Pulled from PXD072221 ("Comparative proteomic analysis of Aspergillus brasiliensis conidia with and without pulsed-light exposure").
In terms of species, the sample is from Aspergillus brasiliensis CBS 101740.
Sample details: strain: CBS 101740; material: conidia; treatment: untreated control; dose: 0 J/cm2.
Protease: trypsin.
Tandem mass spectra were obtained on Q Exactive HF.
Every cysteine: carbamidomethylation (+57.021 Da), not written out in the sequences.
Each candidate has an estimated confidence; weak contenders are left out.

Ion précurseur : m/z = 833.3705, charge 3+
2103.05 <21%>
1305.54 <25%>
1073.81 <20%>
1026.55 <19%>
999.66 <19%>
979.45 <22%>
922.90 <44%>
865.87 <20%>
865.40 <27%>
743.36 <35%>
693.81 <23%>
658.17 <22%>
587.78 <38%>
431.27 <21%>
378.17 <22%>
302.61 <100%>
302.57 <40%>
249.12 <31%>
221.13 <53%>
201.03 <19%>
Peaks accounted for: 431.27 -> y3+, 587.78 -> y9++, 693.81 -> y11++, 743.36 -> y12++, 865.40 -> y14++, 922.90 -> y15++, 979.45 -> y16++, 249.12 -> b2+, 378.17 -> b3+, 221.13 -> a2+
Likeliest peptide: TFEYLDEDVPDDNENRDQKR (very likely)
Modified residues: none
Bonds covered: 9 of 19
Protein match: J domain-containing protein (ASPBRDRAFT_36090, A0A1L9UZ19)
Protein positions: 238-257
Observed mass: 2497.090 Da
Order not fixed by the main ion series: T1-F2, E7-D8, P10-D11, D12-D17, Q18-R20